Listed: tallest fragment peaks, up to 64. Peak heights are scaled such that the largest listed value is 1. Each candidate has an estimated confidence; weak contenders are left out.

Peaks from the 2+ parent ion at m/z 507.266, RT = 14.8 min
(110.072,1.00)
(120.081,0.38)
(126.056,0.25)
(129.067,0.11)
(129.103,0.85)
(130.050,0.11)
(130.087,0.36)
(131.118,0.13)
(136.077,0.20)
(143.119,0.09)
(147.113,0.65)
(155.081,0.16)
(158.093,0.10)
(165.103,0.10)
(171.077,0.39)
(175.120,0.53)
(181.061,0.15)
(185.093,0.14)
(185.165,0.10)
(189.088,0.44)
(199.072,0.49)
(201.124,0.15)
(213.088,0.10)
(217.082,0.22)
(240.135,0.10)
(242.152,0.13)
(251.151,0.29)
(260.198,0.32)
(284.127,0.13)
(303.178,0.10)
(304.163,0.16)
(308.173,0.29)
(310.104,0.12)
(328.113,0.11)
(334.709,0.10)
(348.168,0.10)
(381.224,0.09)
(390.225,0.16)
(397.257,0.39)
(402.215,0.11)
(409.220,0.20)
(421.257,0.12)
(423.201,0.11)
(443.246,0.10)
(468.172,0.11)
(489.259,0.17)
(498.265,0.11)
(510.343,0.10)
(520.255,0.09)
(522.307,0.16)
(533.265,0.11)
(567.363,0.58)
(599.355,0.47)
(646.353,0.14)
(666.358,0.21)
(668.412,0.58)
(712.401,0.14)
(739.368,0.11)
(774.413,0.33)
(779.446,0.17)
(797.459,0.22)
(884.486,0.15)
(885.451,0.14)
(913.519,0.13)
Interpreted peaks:
110.072: Imm-H
129.103: y1-H2O
130.087: y1-NH3
147.113: y1
189.088: a2
199.072: b2-H2O
217.082: b2
251.151: int LH
260.198: y2
308.173: int GLH
328.113: b3-H2O
334.709: y6^2+
390.225: y7-H2O^2+
397.257: y3
409.220: int TGLH
421.257: int GLHL
498.265: precursor-H2O^2+
510.343: y4
567.363: y5
668.412: y6
779.446: y7-H2O
797.459: y7
884.486: y8
ID: ESETGLHLK (confidence 99%)
Mods: none; Chemical formula: C43H72N12O16; Precursor neutral mass: 1012.517 Da

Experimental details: The proteins had been digested by trypsin. Fragmentation: HCD.